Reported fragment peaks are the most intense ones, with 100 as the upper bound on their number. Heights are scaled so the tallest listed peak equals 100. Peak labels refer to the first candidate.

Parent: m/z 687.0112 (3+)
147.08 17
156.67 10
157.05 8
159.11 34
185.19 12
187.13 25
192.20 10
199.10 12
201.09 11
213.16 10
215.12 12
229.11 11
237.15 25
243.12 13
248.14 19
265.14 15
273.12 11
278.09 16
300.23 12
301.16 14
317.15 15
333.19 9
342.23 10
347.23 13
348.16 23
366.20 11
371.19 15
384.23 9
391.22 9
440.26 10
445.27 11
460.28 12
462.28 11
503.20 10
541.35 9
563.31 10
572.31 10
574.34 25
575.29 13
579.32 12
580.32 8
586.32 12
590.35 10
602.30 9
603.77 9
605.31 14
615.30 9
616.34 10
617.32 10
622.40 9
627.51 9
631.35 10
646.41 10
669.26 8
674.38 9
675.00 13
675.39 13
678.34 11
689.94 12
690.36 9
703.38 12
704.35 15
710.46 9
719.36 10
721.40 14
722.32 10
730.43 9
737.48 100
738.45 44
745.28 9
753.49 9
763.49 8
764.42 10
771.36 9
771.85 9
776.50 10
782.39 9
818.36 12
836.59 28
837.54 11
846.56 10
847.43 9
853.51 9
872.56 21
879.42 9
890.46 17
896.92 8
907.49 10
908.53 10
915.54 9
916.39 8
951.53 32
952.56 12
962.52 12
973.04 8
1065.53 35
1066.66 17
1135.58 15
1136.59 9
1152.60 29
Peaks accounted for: 147.08 y1; 248.14 y2; 347.23 y3; 460.28 y4; 574.34 y5; 737.48 y6; 836.59 y7; 951.53 y8; 1065.53 y9; 1152.60 y10; 265.14 b2; 366.20 b3; 721.40 b6; 907.49 b7; 348.16 b3-H2O; 703.38 b6-H2O; 704.35 b6-NH3; 890.46 b7-NH3; 237.15 a2; 159.11 immonium W; 575.29 y5 isotope; 738.45 y6 isotope; 837.54 y7 isotope; 952.56 y8 isotope; 1066.66 y9 isotope
Putative peptide: YTTIQNWSNDVYNLVTK
Estimated confidence: high
Molecular formula: C93H139N23O30
Precursor mass error: +2.9 ppm
Matched intensity: 42%
Cleavages seen: 13 of 16
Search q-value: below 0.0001
Source protein: FeS assembly protein SufB (Nmar_0495, A9A1A5)
Taxon: Nitrosopumilus maritimus
Neutral mass: 2058.012 Da
Order taken from the database: Y1-T2, I4-N6

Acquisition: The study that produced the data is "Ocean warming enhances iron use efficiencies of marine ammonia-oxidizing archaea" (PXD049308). Sample organism: Nitrosopumilus maritimus SCM1. Proteins were digested with trypsin. For these measurements the instrument was Orbitrap Fusion. The fragment scans are low resolution (about ±0.5 m/z).